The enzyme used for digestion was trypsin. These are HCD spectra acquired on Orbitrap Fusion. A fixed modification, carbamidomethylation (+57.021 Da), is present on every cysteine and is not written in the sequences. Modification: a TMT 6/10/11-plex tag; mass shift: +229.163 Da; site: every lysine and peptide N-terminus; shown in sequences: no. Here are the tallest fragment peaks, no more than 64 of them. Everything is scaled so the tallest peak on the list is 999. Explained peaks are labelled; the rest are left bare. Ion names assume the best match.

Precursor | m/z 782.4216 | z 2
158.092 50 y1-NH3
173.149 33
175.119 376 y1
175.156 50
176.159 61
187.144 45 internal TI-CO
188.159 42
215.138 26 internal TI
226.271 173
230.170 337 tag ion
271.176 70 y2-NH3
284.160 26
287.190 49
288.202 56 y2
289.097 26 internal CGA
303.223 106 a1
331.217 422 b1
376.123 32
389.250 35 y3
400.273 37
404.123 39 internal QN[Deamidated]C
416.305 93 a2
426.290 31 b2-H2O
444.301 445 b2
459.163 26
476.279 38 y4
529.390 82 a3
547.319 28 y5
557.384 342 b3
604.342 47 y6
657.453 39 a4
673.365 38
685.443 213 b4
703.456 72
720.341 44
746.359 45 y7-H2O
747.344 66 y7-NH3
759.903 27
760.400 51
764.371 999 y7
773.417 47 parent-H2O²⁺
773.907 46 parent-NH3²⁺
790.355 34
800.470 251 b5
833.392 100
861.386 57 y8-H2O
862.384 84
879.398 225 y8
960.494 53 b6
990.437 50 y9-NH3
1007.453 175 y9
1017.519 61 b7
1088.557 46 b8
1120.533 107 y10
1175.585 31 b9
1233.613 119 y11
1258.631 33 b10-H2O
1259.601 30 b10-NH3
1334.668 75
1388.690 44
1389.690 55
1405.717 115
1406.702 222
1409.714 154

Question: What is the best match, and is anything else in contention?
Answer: TLIQN[Deamidated]CGASTIR, secure

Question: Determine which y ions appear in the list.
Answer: y1, y2, y3, y4, y5, y6, y7, y8, y9, y10 and y11.